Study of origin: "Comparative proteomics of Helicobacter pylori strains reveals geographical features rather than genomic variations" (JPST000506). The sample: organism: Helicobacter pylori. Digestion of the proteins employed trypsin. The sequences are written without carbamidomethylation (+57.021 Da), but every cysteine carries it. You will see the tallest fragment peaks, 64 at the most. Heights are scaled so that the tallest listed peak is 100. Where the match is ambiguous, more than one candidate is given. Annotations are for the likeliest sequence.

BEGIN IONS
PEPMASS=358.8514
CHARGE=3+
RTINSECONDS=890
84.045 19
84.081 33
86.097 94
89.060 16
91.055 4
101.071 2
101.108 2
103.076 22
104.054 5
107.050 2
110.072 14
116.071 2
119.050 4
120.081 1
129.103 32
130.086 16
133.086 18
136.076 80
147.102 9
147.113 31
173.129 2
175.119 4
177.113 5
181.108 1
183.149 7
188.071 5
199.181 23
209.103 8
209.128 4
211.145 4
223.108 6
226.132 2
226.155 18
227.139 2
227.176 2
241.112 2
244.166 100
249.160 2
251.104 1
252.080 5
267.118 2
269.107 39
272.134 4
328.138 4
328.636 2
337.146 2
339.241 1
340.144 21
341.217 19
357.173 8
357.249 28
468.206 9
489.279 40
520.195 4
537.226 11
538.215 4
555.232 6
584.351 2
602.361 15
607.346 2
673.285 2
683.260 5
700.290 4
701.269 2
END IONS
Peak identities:
  147.113 y1
  244.166 y2
  357.249 y3
  607.346 y5
  269.107 b2
  340.144 b3
  468.206 b4
  555.232 b5
  129.103 y1-H2O
  130.086 y1-NH3
  226.155 y2-H2O
  227.139 y2-NH3
  339.241 y3-H2O
  537.226 b5-H2O
  700.290 b6-H2O
  701.269 b6-NH3
  241.112 a2
  181.108 internal HA-CO
  183.149 internal LP-CO
  209.103 internal HA
  211.145 internal LP
  223.108 internal SY-CO
  251.104 internal SY
  84.045 imm(Q-NH3)
  84.081 imm(K-NH3)
  86.097 imm(L/I)
  101.071 imm(Q)
  101.108 imm(K)
  104.054 imm(M)
  110.072 imm(H)
  136.076 imm(Y)
Peptide call: MHAQSYLPK
Probability: 99%
Runners-up: none close
Molecular formula: C48H75N13O13S; Precursor error: -0.4 ppm; Protein: Zinc protease PqqE (pqqE, O25656)